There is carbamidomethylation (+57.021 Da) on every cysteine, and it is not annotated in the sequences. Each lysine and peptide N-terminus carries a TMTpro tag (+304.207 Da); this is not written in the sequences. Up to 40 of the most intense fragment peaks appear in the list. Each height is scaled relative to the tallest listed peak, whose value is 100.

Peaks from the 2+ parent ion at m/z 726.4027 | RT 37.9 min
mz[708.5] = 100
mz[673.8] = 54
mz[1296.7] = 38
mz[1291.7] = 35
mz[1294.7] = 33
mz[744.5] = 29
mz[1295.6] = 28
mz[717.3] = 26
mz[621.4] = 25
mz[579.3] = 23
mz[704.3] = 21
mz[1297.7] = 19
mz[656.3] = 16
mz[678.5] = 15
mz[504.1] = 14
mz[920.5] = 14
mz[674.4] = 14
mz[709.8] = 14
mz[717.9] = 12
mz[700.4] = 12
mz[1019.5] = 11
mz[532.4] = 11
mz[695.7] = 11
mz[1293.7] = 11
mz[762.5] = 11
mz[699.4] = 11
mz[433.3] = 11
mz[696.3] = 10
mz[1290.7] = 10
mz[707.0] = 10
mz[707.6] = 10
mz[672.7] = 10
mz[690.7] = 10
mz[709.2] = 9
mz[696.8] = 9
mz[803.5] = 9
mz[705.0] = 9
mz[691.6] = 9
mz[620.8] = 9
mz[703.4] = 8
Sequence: GAVTVATNMAGR
Match confidence: 0.90
Modified residues: only the fixed ones
Explained intensity: 15%
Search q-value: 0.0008
Neutral mass: 1450.791 Da
Labelled peaks:
ion	m/z
b2	433.3
b3	532.4
y7-NH3	703.4
a5	704.3
p-H2O^2+	717.3
b6	803.5
y9	920.5
y10	1019.5

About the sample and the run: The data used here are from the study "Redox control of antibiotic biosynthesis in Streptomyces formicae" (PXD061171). Species of origin: Streptomyces formicae. Conditions of this sample: material: whole-cell biomass; medium: SFM agar; time: 5 days growth. Proteins were digested with trypsin. Instrument: Orbitrap Eclipse; fragmentation: CID. Fragments were measured at unit resolution, so match them within 0.5 m/z.